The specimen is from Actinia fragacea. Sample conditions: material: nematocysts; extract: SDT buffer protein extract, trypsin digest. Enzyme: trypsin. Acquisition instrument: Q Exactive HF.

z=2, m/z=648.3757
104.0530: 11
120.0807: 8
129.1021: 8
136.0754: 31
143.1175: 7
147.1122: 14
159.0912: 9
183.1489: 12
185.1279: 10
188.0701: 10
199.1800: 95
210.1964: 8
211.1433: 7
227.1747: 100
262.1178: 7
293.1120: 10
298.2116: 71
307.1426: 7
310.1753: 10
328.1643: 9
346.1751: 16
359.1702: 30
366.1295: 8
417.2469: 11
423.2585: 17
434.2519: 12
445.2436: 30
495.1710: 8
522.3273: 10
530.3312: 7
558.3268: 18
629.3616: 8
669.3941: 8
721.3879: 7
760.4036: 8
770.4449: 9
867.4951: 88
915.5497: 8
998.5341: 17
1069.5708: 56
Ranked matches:
- ILAMPTFVLYK | almost certain
PTMs: none; Matched intensity: 80%; Backbone bonds with an ion: 9 of 10; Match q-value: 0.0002; Neutral mass: 1294.737 Da; Residues whose order the peaks leave open: none
Peak assignments: 147.1122 = y1, 310.1753 = y2, 423.2585 = y3, 522.3273 = y4, 669.3941 = y5, 770.4449 = y6, 867.4951 = y7, 434.2519 = y7 2+, 998.5341 = y8, 1069.5708 = y9, 227.1747 = b2, 298.2116 = b3, 129.1021 = y1-H2O, 199.1800 = a2, 185.1279 = internal-LA, 328.1643 = internal-PTF-H2O, 346.1751 = internal-PTF, 445.2436 = internal-PTFV, 558.3268 = internal-PTFVL, 721.3879 = internal-PTFVLY, 104.0530 = imm M, 120.0807 = imm F, 136.0754 = imm Y